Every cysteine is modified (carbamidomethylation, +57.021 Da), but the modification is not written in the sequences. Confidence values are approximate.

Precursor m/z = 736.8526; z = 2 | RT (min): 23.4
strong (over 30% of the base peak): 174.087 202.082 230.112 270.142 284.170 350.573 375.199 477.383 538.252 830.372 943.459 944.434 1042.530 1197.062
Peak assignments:
ion	m/z
a2	174.087
b2	202.082
internal TQ	230.112
y3	375.199
y4	538.252
y6	830.372
y7	943.459
y8	1042.530
Proposed peptides:
1) NSTQVIEYYNNK: 0.99
PTMs: none
Chemical formula: C64H97N17O23
Mass error: -2.5 ppm
Matched intensity: 67%
Cleavages seen: 6 of 11
Measured neutral mass: 1471.691 Da
Order not shown by the fragments: N1-S2, T3-Q4, E7-Y8, N10-K12

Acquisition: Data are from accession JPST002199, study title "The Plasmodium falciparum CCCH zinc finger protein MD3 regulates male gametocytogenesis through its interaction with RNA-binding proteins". The sample: organism: Plasmodium falciparum. The sample was digested using trypsin. For these spectra the fragmentation method was HCD.